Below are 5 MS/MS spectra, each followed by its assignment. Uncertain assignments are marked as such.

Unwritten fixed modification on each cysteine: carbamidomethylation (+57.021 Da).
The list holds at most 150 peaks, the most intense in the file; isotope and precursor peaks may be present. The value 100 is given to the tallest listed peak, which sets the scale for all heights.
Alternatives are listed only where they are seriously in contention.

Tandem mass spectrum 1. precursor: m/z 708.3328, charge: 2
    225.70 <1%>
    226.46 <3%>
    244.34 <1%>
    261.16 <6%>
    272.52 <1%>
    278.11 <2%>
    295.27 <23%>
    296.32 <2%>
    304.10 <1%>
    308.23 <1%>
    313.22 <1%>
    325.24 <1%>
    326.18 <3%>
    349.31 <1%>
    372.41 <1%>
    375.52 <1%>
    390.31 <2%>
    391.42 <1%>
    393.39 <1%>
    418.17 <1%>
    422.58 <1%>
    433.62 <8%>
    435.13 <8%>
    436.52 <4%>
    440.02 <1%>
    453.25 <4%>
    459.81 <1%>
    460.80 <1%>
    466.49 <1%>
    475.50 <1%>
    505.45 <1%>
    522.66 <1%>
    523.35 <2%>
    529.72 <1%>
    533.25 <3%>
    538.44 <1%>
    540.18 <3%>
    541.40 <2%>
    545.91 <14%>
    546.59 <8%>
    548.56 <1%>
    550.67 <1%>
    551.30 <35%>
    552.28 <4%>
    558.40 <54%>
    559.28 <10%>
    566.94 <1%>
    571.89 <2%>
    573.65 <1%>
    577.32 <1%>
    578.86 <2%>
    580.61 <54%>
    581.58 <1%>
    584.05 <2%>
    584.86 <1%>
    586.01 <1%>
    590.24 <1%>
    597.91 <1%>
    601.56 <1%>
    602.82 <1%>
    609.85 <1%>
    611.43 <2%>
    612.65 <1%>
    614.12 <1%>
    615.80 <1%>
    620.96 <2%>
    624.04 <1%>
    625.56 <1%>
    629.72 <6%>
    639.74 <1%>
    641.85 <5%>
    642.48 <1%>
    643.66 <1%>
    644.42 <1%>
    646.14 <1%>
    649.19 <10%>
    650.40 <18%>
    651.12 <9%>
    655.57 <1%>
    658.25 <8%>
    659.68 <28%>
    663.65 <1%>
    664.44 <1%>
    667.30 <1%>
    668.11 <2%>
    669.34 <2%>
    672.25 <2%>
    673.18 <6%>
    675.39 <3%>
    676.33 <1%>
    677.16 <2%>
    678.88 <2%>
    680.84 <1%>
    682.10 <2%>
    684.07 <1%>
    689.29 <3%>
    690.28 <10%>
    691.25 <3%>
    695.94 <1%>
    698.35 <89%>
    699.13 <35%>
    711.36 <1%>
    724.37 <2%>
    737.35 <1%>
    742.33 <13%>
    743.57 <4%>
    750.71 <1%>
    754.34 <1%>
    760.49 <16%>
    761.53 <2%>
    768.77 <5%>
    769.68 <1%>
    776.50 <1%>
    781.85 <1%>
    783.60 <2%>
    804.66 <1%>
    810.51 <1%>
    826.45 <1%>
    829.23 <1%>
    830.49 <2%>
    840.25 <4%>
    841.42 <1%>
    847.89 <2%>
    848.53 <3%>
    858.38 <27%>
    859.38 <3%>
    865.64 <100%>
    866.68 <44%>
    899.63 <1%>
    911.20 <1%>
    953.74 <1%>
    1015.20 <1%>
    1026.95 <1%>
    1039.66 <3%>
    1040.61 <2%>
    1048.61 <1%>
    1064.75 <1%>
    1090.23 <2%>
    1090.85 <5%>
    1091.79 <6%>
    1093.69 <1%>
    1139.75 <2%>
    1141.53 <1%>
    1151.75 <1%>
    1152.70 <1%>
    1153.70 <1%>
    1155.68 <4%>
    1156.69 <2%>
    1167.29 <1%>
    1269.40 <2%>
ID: ASS(ph)PQPPLPAENK (95%)
Elemental formula: C58H95N16O23P
Intensity explained: 52%
Backbone bonds with an ion: 5 of 12
Assigned peaks: {"261.16": "y(2)", "326.18": "b(3)", "433.62": "y(8)++", "453.25": "b(5)-H3PO4", "533.25": "b(5)-H2O", "545.91": "y(10)++", "551.30": "b(5)", "552.28": "b(5) iso1", "558.40": "y(5)", "559.28": "y(5) iso1", "580.61": "y(11)-H3PO4++", "659.68": "parent-H3PO4++", "673.18": "y(12)++", "760.49": "b(8)-H3PO4", "761.53": "b(8)-H3PO4 iso1", "830.49": "a(8)", "848.53": "y(8)-NH3", "858.38": "b(8)", "859.38": "b(8) iso1", "865.64": "y(8)", "866.68": "y(8) iso1", "1090.85": "y(10)", "1155.68": "b(11)", "1156.69": "b(11) iso1"}

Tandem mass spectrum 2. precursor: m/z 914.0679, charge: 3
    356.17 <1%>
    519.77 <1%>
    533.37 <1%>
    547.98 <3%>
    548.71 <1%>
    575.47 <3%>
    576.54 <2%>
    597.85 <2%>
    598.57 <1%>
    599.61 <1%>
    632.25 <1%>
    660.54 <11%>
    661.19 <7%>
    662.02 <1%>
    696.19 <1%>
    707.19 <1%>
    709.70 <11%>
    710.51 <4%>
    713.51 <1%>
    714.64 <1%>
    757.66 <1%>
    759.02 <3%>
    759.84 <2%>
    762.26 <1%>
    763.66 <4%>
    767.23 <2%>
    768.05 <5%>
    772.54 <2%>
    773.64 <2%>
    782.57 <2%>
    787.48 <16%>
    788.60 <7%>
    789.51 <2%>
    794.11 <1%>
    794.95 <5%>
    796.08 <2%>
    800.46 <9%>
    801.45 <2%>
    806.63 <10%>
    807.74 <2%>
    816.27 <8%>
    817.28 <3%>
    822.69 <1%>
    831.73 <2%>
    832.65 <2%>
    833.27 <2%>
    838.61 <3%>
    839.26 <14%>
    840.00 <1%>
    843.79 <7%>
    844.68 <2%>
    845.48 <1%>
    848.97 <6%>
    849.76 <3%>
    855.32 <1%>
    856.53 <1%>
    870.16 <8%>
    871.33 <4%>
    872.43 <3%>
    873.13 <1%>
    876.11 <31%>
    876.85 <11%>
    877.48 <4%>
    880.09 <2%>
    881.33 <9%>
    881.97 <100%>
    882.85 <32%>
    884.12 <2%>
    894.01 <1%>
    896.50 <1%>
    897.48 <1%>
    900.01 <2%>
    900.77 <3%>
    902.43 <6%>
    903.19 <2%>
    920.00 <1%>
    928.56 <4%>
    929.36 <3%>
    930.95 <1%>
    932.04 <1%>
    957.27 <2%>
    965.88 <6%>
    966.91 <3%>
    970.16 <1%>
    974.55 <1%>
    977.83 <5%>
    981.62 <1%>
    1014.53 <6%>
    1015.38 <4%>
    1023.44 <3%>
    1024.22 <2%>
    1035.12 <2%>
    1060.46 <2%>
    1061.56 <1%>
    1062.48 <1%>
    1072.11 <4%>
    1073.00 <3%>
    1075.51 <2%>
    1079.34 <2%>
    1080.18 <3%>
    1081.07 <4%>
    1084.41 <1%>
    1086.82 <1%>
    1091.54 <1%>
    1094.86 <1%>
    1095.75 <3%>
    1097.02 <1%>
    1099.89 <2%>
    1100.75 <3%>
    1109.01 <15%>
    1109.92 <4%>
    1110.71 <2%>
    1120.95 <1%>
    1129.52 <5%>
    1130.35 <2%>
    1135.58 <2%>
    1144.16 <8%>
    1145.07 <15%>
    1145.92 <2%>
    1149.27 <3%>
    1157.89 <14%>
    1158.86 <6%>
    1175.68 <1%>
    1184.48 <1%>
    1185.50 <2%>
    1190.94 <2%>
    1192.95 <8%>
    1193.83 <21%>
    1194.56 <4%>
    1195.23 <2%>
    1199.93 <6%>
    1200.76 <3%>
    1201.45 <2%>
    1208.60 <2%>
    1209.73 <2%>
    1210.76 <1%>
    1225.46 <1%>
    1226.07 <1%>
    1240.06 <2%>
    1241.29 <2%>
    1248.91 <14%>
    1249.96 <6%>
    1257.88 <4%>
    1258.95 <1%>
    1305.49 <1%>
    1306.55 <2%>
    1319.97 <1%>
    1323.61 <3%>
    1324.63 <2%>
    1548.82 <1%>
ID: ILEAGNDS(ph)TENVGS(ph)VGHIPDLESAR (50%) / ILEAGNDST(ph)ENVGS(ph)VGHIPDLESAR (45%)
Assigned peaks (best match): {"660.54": "y(13)-H3PO4++", "709.70": "y(13)++ or y(14)-H3PO4++", "759.02": "y(14)++", "787.48": "y(7)", "788.60": "y(7) iso1", "876.85": "y(24)+++", "881.33": "parent-H3PO4+++", "928.56": "b(18)-H3PO4++", "1014.53": "y(18)++", "1072.11": "y(19)++", "1080.18": "y(20)-H3PO4++", "1144.16": "y(22)-H3PO4++", "1157.89": "y(21)++", "1192.95": "y(22)++", "1193.83": "y(11)", "1208.60": "y(23)-H3PO4++", "1248.91": "y(23)-H2O++ or y(23)-NH3++", "1323.61": "b(12)", "1324.63": "b(12) iso1"}

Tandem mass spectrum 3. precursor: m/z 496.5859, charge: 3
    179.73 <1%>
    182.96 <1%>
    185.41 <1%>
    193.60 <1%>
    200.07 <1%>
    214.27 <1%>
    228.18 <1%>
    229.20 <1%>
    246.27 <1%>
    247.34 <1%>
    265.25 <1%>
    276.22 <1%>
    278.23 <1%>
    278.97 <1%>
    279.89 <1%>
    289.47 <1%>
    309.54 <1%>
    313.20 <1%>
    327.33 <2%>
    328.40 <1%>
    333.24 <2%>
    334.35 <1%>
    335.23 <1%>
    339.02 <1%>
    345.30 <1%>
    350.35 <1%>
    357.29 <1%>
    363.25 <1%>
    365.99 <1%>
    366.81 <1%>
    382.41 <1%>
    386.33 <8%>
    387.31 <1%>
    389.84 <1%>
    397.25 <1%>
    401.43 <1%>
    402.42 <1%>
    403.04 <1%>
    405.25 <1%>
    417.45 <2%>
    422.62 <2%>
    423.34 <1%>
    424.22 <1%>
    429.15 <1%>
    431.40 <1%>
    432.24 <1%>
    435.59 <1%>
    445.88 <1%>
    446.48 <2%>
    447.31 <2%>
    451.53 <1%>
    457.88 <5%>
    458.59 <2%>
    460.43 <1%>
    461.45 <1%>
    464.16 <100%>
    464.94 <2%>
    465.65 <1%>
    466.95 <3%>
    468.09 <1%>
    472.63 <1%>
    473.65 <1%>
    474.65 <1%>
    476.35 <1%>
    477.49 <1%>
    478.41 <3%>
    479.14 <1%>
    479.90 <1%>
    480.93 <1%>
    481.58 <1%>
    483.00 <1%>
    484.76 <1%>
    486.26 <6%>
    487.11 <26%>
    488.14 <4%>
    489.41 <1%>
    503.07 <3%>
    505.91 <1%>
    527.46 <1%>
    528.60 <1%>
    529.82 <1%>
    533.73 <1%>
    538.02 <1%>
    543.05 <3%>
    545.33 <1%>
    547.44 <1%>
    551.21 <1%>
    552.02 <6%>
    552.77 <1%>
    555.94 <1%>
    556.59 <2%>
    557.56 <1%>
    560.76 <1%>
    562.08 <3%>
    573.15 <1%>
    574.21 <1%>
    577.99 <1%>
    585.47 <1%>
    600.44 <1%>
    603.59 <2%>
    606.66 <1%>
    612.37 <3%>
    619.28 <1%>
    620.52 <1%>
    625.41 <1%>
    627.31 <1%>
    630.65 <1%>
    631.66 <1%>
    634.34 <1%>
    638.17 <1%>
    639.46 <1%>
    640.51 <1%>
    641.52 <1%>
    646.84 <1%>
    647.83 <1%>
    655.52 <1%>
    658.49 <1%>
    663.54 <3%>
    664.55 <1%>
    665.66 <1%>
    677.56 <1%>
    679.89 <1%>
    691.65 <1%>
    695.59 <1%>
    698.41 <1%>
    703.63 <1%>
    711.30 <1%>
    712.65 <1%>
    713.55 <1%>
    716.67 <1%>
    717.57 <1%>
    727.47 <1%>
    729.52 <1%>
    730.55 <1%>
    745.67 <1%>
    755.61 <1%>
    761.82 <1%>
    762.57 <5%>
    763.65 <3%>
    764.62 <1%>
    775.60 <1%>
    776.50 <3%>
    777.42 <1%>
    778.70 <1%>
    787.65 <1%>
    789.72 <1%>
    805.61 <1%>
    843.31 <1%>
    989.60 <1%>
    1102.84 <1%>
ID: S(ph)PTGGKGPVAGIPNR (95%)
Elemental formula: C60H103N20O22P
Intensity explained: 49%
Backbone bonds with an ion: 5 of 14
Assigned peaks: {"386.33": "y(3)", "387.31": "y(3) iso1", "457.88": "b(10)-H2O++", "464.16": "parent-H3PO4+++", "466.95": "b(10)++", "503.07": "b(12)-H3PO4++", "543.05": "b(12)-H2O++", "556.59": "y(5)", "557.56": "y(5) iso1", "562.08": "y(12)++", "603.59": "y(13)-H2O++", "612.37": "y(13)++", "762.57": "b(8)"}

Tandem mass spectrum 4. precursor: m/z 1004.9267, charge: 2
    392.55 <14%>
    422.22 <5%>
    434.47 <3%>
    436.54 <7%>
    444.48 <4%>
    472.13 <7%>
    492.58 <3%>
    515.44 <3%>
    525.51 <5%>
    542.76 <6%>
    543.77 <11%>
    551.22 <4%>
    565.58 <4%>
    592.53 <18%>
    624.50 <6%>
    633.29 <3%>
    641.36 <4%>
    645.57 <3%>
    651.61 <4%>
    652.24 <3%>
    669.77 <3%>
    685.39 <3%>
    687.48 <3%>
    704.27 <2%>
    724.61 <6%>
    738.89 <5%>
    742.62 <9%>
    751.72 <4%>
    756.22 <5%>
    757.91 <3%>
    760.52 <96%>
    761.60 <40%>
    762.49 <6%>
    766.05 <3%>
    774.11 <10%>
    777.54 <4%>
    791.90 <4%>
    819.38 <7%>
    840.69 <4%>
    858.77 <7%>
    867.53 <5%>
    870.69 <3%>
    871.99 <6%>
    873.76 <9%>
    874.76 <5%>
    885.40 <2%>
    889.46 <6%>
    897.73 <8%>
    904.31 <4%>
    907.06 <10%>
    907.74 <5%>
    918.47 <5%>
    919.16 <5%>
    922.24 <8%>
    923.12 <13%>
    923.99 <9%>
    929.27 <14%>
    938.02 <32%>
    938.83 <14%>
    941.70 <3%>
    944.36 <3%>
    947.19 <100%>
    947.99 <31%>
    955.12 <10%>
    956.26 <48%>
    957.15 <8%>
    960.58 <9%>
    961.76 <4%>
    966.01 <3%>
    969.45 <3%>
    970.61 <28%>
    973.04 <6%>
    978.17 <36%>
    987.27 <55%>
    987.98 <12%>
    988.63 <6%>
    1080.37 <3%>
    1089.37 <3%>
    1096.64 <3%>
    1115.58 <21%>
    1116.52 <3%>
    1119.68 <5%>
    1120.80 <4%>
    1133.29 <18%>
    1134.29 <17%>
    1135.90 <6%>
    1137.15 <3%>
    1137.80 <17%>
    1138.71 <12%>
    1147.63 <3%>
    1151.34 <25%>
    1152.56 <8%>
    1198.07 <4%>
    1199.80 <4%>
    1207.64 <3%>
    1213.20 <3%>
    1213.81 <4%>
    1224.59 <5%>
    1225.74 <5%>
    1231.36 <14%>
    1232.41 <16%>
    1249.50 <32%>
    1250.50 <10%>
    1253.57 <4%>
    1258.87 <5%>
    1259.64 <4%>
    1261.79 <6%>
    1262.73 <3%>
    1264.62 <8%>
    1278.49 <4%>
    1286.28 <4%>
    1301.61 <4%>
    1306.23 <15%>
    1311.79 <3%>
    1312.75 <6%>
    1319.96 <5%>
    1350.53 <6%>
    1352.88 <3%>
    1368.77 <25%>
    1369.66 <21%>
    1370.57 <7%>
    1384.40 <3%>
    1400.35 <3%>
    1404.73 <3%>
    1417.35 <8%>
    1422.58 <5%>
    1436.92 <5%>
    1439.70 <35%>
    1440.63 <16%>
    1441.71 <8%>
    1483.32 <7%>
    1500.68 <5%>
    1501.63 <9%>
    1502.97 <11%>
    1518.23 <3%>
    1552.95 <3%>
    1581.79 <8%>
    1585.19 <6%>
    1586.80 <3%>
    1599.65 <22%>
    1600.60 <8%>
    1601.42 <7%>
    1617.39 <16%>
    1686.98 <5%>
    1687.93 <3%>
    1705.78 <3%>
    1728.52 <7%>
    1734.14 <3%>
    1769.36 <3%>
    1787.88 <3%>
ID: DSS(ph)SIAGSSS(ph)PIPATVSTGK (45%) / DS(ph)SSIAGSSS(ph)PIPATVSTGK (30%) / DSSS(ph)IAGSSS(ph)PIPATVSTGK (20%)
Assigned peaks (best match): {"392.55": "y(4)", "592.53": "y(6)", "641.36": "b(6)", "687.48": "b(8)-H3PO4", "742.62": "y(8)-H2O", "760.52": "y(8)", "761.60": "y(8) iso1", "873.76": "y(9)", "874.76": "y(9) iso1", "956.26": "parent-H3PO4++", "970.61": "y(10)", "1119.68": "y(11)-H2O", "1120.80": "y(11)-H2O iso1", "1137.80": "y(11)", "1138.71": "y(11) iso1", "1207.64": "y(12)-NH3", "1213.81": "y(13)-H3PO4", "1224.59": "y(12)", "1249.50": "b(12)", "1250.50": "b(12) iso1", "1311.79": "y(13)", "1368.77": "y(14)", "1369.66": "y(14) iso1", "1439.70": "y(15)", "1440.63": "y(15) iso1", "1500.68": "b(15)-H2O", "1552.95": "y(16)", "1599.65": "b(16)-H2O", "1600.60": "b(16)-H2O iso1", "1787.88": "b(18)-H2O"}

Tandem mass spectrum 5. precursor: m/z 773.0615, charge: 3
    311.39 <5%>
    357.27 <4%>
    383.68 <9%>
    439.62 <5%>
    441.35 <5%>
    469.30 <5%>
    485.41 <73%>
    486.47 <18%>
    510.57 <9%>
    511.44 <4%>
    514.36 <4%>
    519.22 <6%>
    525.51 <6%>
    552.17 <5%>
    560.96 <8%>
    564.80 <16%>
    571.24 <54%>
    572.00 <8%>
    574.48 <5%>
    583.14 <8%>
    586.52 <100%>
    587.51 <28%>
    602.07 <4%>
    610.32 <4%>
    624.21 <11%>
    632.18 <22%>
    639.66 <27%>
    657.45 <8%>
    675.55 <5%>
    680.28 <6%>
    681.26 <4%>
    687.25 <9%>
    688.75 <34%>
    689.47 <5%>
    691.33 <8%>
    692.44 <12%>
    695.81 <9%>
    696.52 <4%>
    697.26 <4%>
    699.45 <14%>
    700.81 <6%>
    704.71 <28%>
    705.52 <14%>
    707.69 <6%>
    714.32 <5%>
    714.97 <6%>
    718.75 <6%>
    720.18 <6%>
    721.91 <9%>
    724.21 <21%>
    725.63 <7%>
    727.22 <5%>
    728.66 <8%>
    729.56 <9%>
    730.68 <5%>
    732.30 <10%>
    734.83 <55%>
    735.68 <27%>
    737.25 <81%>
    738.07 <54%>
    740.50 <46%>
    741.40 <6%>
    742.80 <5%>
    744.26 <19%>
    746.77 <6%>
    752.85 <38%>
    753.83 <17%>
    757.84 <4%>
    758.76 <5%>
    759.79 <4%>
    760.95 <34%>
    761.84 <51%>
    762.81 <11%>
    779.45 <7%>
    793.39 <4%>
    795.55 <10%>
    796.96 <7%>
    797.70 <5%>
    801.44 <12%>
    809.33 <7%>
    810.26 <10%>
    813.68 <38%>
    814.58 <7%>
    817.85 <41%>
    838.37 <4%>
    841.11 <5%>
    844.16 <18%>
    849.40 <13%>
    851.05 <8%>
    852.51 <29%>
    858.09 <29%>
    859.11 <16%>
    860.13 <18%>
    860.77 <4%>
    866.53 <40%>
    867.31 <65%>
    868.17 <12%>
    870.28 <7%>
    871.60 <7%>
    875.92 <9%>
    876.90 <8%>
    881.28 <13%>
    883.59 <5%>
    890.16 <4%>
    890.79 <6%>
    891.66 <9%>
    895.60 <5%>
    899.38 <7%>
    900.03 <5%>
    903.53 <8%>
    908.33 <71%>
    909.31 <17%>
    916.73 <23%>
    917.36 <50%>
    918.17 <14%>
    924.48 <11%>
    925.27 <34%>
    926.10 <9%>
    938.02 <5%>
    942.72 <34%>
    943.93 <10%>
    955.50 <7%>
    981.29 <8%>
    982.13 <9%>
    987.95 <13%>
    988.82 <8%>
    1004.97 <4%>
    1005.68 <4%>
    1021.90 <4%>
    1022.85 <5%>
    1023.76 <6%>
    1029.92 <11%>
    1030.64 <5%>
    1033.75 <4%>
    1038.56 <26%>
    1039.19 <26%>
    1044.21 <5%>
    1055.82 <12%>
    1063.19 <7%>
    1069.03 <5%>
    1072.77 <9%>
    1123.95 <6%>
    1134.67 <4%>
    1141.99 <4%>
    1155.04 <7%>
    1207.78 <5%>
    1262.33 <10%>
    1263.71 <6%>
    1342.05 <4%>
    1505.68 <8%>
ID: LQNLAGQRS(ph)DVLENLTPNVR (99%)
Elemental formula: C94H162N31O35P
Intensity explained: 37%
Backbone bonds with an ion: 8 of 19
Assigned peaks: {"469.30": "b(4)", "485.41": "y(4)", "486.47": "y(4) iso1", "586.52": "y(5)", "587.51": "y(5) iso1", "632.18": "b(11)++", "639.66": "b(12)-H3PO4++", "688.75": "b(12)++", "699.45": "y(6)", "725.63": "b(7)", "740.50": "parent-H3PO4+++", "744.26": "b(13)-H2O++", "752.85": "b(13)++", "760.95": "b(14)-H3PO4++", "795.55": "y(7)-H2O", "810.26": "b(14)++", "813.68": "y(7)", "814.58": "y(7) iso1", "817.85": "b(15)-H3PO4++", "866.53": "b(15)++", "908.33": "b(16)-H2O++", "917.36": "b(16)++", "925.27": "y(16)++", "942.72": "y(8)", "1055.82": "y(9)"}

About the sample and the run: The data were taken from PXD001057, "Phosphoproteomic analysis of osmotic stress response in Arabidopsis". Taxon: Arabidopsis thaliana. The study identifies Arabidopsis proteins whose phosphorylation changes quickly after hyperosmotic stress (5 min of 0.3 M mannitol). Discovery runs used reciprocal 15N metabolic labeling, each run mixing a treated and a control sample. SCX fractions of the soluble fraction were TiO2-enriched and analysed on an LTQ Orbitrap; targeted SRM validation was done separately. Instrument = LTQ Orbitrap. Expect fragment mass errors of up to 0.5 m/z.